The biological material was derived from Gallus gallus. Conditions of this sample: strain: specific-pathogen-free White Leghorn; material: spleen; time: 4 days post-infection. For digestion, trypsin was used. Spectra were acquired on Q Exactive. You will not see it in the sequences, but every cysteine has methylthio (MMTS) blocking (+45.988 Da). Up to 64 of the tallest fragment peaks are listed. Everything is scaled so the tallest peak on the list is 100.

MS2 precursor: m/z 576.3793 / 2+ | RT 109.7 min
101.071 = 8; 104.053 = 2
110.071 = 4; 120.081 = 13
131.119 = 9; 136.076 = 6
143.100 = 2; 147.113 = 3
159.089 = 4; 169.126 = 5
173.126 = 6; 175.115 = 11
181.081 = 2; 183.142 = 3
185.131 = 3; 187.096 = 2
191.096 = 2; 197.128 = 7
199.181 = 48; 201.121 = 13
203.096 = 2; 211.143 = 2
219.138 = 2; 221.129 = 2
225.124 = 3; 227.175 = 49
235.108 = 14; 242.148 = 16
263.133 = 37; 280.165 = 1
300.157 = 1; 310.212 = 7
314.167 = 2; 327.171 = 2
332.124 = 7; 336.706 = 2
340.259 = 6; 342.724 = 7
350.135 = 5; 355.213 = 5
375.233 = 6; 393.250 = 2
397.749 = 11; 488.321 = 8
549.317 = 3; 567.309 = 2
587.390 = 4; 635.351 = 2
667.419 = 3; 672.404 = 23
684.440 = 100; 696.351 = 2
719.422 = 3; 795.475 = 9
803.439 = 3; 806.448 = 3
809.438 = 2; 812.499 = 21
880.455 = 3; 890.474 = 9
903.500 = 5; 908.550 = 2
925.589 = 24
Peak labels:
| m/z | ion |
|---|---|
| 375.233 | y3 +ISR |
| 488.321 | y4 +I |
| 587.390 | y5 +V |
| 684.440 | y6 +P |
| 342.724 | y6^2+ |
| 812.499 | y7 +Q |
| 925.589 | y8 +L |
| 227.175 | b2 +LL |
| 340.259 | b3 +L |
| 667.419 | y6-NH3 |
| 795.475 | y7-NH3 |
| 397.749 | y7-H2O^2+ |
| 908.550 | y8-NH3 |
| 199.181 | a2 |
| 197.128 | int PV |
| 242.148 | int LQ |
| 310.212 | int PVI |
| 101.071 | Imm-Q |
Match: LLLQPVIISR (99%)
PTMs: none
Chemical formula: C54H98N14O13
Calculated mass: 1150.7438 Da
Intensity explained: 58%
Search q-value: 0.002
Protein match: Actin-related protein 2/3 complex subunit 4 (ARPC4, A0A8V0ZKS2)
Organism: Gallus gallus
Cleavage: one end was not made by the enzyme